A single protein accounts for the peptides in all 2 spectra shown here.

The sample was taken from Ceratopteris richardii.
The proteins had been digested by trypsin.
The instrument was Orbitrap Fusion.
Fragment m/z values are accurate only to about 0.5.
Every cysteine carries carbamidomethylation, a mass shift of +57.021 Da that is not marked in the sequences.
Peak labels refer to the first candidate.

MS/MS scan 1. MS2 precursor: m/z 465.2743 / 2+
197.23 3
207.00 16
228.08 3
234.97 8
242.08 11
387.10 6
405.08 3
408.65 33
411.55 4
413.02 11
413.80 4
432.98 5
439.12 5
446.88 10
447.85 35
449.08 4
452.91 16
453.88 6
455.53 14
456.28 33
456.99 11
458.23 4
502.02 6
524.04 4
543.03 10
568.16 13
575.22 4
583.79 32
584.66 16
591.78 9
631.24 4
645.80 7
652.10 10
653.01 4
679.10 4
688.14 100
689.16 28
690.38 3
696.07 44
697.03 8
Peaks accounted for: {"387.10": "y3+", "502.02": "y4+", "631.24": "y5+", "688.14": "y6+", "408.65": "y7++", "242.08": "b2+", "543.03": "b5+", "456.28": "precursor-H2O++", "689.16": "y6+ isotope"}
Candidate: LKGEDVLR, 0.99

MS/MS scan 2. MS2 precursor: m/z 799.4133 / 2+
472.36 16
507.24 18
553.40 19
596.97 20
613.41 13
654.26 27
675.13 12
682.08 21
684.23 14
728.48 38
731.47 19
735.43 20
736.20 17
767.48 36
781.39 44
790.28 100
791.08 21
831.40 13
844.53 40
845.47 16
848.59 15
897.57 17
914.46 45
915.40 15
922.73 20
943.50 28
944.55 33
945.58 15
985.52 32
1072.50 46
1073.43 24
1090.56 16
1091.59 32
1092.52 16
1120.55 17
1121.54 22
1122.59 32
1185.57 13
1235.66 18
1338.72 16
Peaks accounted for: {"507.24": "y5+", "654.26": "y6+", "767.48": "y7+", "914.46": "y8+", "985.52": "y9+", "1072.50": "y10+", "1185.57": "y11+", "613.41": "b6+", "831.40": "b8+", "944.55": "b9+", "1091.59": "b10+", "1235.66": "b12+", "790.28": "precursor-H2O++", "915.40": "y8+ isotope", "945.58": "b9+ isotope", "1073.43": "y10+ isotope", "1092.52": "b10+ isotope"}
Candidate: IVEALSAFLM(ox)GSSEK, 0.99

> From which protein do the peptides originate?
Uncharacterized protein (KP509_38G046400, A0A8T2Q3I6).

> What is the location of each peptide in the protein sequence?
IVEALSAFLMGSSEK (96-110), LKGEDVLR (483-490).

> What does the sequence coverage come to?
Coverage: 23 of 597 residues, 4%.